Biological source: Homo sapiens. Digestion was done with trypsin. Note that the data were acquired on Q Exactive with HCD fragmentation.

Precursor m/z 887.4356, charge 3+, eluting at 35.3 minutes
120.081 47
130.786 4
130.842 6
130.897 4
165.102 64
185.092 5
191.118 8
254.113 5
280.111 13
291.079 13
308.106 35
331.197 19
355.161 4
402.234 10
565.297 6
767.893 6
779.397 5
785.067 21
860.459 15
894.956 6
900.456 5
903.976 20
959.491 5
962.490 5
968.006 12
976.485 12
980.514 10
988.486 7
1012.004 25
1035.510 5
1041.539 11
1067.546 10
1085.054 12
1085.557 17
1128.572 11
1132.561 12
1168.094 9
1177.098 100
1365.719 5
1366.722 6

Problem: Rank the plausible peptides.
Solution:
#1 FC(cam)PSSFQSPTRPPLASPTHYAPSK (0.99)

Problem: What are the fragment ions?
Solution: 331.197 = y3 | 402.234 = y4 | 565.297 = y5 | 900.456 = y8 | 1365.719 = y13 | 860.459 = y16(2+) | 903.976 = y17(2+) | 968.006 = y18(2+) | 1041.539 = y19(2+) | 1085.054 = y20(2+) | 1128.572 = y21(2+) | 1177.098 = y22(2+) | 785.067 = y22(3+) | 308.106 = b2 | 959.491 = y18-NH3(2+) | 1168.094 = y22-H2O(2+) | 280.111 = a2 | 185.092 = int PS | 120.081 = F immonium | 1085.557 = y20(2+) M+1 | 1366.722 = y13 M+1